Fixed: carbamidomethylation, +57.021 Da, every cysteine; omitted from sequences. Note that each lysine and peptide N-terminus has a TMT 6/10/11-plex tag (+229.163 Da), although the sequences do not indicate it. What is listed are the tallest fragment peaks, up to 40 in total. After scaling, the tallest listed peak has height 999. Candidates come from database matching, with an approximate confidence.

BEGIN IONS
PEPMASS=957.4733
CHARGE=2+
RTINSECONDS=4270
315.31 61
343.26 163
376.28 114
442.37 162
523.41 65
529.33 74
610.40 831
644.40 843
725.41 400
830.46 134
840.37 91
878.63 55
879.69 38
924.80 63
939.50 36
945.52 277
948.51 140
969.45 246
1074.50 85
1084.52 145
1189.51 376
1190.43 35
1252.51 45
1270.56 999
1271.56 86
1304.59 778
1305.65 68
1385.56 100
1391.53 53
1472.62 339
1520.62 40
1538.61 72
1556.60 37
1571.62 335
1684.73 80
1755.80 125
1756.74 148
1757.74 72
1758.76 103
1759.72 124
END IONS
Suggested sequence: IVSDGEDEDDSFK
Match probability: 99%
Modified residues: only the fixed ones
Formula: C76[13C]8H130N16[15N]2O32
Calculated monoisotopic mass: 1912.9308 Da
Precursor mass error: +0.7 ppm
Matched intensity: 89%
Protein match: DNA excision repair protein ERCC-6-like (ERCC6L, Q2NKX8)
Protein's organism: Homo sapiens
Fragment ions: y9 at 1270.56 | b4 at 644.40 | y3 at 610.40 | b10 at 1304.59 | y4 at 725.41 | b9 at 1189.51 | y11 at 1472.62 | y12 at 1571.62 | b7 at 945.52 | y6 at 969.45 | b1 at 343.26 | b2 at 442.37 | y7 at 1084.52 | precursor-H2O^2 at 948.51 | b6 at 830.46 | y1 at 376.28 | y10 at 1385.56 | y5 at 840.37 | y9 isotope at 1271.56 | b8 at 1074.50 | b3 at 529.33 | b12 at 1538.61 | b10 isotope at 1305.65 | y2 at 523.41 | a1 at 315.31 | b11 at 1391.53 | y9-H2O at 1252.51 | b12-H2O at 1520.62 | b9 isotope at 1190.43

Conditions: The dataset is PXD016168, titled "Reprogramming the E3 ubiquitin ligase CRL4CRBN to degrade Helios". Derived from Homo sapiens. Sample conditions: run type: fraction series; strain: Jurkat; material: cells; health: T-cell acute lymphoblastic leukemia cell line; time: 4 hours; tmt channels: vehicle (DMSO) x3, ALV1 1 µM, ALV2 1 µM; fraction: 2. Digestion of the proteins employed trypsin. Recorded with CID fragmentation (instrument: Orbitrap Fusion Lumos). MS2 resolution: low (0.5 m/z tolerance).